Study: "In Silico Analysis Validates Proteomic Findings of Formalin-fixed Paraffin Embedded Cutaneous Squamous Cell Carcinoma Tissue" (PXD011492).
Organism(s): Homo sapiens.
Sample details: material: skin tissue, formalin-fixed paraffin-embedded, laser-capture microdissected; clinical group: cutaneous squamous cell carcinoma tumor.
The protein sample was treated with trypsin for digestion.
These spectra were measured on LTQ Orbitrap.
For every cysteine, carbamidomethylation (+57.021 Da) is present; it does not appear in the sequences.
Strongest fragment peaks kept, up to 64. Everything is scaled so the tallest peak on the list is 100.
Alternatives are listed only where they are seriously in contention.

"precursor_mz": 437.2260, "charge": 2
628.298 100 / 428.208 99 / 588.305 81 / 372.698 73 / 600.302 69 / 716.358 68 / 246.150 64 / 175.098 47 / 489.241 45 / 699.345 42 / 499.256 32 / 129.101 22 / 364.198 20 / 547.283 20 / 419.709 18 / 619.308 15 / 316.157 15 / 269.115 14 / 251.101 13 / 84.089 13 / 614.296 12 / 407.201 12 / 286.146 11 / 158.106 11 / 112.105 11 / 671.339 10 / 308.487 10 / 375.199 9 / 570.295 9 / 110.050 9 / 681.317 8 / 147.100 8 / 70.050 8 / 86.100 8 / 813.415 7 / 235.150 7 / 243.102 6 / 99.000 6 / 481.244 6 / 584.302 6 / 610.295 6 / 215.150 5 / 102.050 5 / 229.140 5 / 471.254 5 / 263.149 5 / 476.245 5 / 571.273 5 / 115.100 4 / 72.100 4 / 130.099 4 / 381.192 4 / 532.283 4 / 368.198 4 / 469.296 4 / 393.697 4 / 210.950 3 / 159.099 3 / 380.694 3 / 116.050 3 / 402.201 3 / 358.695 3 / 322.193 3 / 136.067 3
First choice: ERVNEAR 98%
Monoisotopic mass: 872.4464 Da
Precursor mass error: -10.3 ppm
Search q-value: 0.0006
Order not shown by the fragments: E1-R2
Fragment annotation:
628.298 100 b5 / 428.208 99 unknown / 588.305 81 y5 / 372.698 73 unknown / 600.302 69 a5 / 716.358 68 unknown / 246.150 64 y2 / 175.098 47 unknown / 489.241 45 y4 / 699.345 42 b6 / 499.256 32 b4 / 129.101 22 unknown / 364.198 20 y6-NH3++ / 547.283 20 unknown / 419.709 18 unknown / 619.308 15 unknown / 316.157 15 unknown / 269.115 14 unknown / 251.101 13 unknown / 84.089 13 unknown / 614.296 12 unknown / 407.201 12 unknown / 286.146 11 b2 / 158.106 11 unknown / 112.105 11 unknown / 671.339 10 a6 / 308.487 10 unknown / 375.199 9 y3 / 570.295 9 y5-H2O / 110.050 9 unknown / 681.317 8 b6-H2O / 147.100 8 unknown / 70.050 8 unknown / 86.100 8 unknown / 813.415 7 unknown / 235.150 7 unknown / 243.102 6 unknown / 99.000 6 unknown / 481.244 6 b4-H2O / 584.302 6 unknown / 610.295 6 b5-H2O / 215.150 5 unknown / 102.050 5 unknown / 229.140 5 unknown / 471.254 5 unknown / 263.149 5 unknown / 476.245 5 unknown / 571.273 5 y5-NH3 / 115.100 4 unknown / 72.100 4 unknown / 130.099 4 unknown / 381.192 4 unknown / 532.283 4 unknown / 368.198 4 b3-NH3 / 469.296 4 unknown / 393.697 4 unknown / 210.950 3 unknown / 159.099 3 unknown / 380.694 3 unknown / 116.050 3 unknown / 402.201 3 unknown / 358.695 3 unknown / 322.193 3 unknown / 136.067 3 unknown